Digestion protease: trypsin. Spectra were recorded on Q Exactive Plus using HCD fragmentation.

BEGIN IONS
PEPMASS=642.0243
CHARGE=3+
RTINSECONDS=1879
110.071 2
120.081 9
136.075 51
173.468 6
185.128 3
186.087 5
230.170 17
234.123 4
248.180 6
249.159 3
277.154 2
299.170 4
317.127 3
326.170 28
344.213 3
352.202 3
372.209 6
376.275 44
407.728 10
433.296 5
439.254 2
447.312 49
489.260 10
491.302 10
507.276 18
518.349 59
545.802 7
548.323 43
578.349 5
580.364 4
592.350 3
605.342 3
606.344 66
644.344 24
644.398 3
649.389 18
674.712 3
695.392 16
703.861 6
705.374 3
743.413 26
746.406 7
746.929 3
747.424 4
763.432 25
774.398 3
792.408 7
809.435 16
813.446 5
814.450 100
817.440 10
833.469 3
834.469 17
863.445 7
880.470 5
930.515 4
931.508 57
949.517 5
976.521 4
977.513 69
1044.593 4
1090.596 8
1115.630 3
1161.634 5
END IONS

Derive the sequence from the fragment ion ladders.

Precursor record: m/z 642.0243 | charge 3+ | neutral mass 1923.051 Da.

We read the y series from the C-terminus, starting from water plus a proton (19.018):
y1 376.275: +357.257 = K(+229.16)
y2 447.312: +71.037 = A
y3 518.349: +71.037 = A
y4 649.389: +131.040 = M
y5 763.432: +114.043 = N
y6 834.469: +71.037 = A
Subtract the last y ion from the whole peptide (MH+): 1089.59 = an unread stretch

b series, reading in from the N-terminus, initial value a proton (1.007):
b(n) 644.344: +643.337 = an unread stretch
b(n) 743.413: +99.069 = V
b(n) 814.450: +71.037 = A
b(n) 977.513: +163.063 = Y
b(n) 1090.596: +113.083 = L/I
b(n) 1161.634: +71.038 = A

Reading, N- to C-terminus: [gap 643.337]VAYLANMAAK(+229.16) (unresolved stretches are given as masses). Any L could be I.

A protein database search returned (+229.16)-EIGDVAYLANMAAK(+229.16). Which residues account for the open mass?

(+229.16)-EIGD accounts for the 643.337 gap (calc. 643.338).
Whole peptide: calculated 1923.054 Da, measured 1923.051.

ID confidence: 99%
Ions assigned: 136.075 [immonium Y]; 185.128 [LA internal]; 186.087 [AN internal]; 230.170 [cleaved tag]; 249.159 [YL-CO internal]; 277.154 [YL internal]; 299.170 [LAN internal]; 317.127 [ANM internal]; 376.275 [y1]; 447.312 [y2]; 518.349 [y3]; 644.344 [b4]; 649.389 [y4]; 743.413 [b5]; 746.406 [y5-NH3]; 763.432 [y5]; 814.450 [b6]; 817.440 [y6-NH3]; 834.469 [y6]; 949.517 [a7]; 977.513 [b7]; 1090.596 [b8]; 1161.634 [b9]